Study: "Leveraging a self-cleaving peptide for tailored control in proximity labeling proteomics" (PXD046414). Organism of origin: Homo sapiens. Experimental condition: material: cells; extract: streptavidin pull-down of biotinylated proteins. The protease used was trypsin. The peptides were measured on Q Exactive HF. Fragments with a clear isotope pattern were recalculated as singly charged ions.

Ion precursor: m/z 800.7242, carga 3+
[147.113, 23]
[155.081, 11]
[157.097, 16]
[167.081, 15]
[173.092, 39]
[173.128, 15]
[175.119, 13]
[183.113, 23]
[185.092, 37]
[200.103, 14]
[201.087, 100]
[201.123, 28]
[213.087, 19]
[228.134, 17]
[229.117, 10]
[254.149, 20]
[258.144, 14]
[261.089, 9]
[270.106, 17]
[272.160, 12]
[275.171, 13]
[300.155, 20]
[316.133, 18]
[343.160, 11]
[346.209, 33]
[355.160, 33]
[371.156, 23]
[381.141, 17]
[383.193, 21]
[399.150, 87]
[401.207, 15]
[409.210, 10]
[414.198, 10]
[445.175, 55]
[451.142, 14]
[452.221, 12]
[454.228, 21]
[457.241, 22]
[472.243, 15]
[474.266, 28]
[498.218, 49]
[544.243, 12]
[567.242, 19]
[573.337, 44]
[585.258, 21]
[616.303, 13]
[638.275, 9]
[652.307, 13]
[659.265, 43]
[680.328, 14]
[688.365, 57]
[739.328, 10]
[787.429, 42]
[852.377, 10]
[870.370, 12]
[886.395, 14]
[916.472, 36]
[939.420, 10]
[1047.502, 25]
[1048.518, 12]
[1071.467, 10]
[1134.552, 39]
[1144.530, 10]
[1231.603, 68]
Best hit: AEVTAPDGEVSLPSMEVDVQAQK [high, 99%]
PTMs: none | Chemical formula: C101H166N26O39S | Error: -0.8 ppm | Intensity explained: 78% | Bonds covered: 16 of 22 | Protein match: Protein AHNAK2 (AHNAK2, Q8IVF2) | Protein positions: 950-972 | Order not fixed by the main ion series: A1-E2, P6-E9, V10-L12
Labelled peaks:
147.113 y1
275.171 y2
346.209 y3
474.266 y4
573.337 y5
688.365 y6
787.429 y7
916.472 y8
1047.502 y9
1134.552 y10
1231.603 y11
616.303 y11(2+)
201.087 b2
300.155 b3
401.207 b4
472.243 b5
870.370 b9
258.144 y2-NH3
457.241 y4-NH3
383.193 b4-H2O
454.228 b5-H2O
852.377 b9-H2O
173.092 a2
272.160 a3
157.097 int. PS-CO
167.081 int. PS-H2O
173.128 int. VT-CO
183.113 int. VT-H2O
185.092 int. PS
200.103 int. QA
201.123 int. VT
213.087 int. PD
228.134 int. VQ
229.117 int. EV
261.089 int. ME
270.106 int. PDG
316.133 int. PSM
343.160 int. DVQ
399.150 int. PDGE
414.198 int. DVQA
445.175 int. PSME
498.218 int. PDGEV
544.243 int. PSMEV